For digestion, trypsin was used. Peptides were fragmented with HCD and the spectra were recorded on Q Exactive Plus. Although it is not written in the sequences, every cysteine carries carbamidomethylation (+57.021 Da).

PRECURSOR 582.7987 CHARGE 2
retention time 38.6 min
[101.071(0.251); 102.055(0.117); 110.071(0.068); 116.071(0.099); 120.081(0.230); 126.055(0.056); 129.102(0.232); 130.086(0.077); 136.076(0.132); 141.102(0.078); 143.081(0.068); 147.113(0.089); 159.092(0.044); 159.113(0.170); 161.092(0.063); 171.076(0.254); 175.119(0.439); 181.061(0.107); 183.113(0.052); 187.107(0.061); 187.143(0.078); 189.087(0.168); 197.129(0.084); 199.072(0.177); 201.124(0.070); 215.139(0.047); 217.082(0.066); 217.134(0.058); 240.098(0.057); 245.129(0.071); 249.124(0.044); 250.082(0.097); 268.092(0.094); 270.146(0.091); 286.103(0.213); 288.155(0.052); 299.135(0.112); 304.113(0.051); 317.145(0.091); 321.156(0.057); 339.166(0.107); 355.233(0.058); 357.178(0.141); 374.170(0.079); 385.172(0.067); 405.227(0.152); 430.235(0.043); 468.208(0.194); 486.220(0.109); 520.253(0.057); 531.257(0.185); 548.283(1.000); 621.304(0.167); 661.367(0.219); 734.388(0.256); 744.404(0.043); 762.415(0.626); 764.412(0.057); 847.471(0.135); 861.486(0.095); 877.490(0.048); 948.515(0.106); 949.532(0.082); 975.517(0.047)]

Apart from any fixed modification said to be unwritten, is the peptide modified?
No, none to report.

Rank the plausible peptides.
ESSVTIPFER (firm)

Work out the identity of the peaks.
102.06 [a1], 120.08 [imm(F)], 159.11 [internal-SV-CO], 175.12 [y1], 183.11 [internal-VT-H2O], 187.11 [internal-SV], 187.14 [internal-TI-CO], 189.09 [a2], 197.13 [internal-TI-H2O], 199.07 [b2-H2O], 201.12 [internal-VT], 215.14 [internal-TI], 217.08 [b2], 217.13 [internal-PF-CO], 245.13 [internal-PF], 270.15 [internal-SVT-H2O], 286.10 [b3-H2O], 288.16 [internal-SVT], 304.11 [b3], 374.17 [internal-PFE], 385.17 [b4-H2O], 486.22 [b5-H2O], 531.26 [y4-NH3], 548.28 [y4], 661.37 [y5], 744.40 [y6-H2O], 762.42 [y6], 861.49 [y7], 948.52 [y8]

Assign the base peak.
At m/z 548.283: y4, corresponding to the last 4 residues (PFER), charge 1+.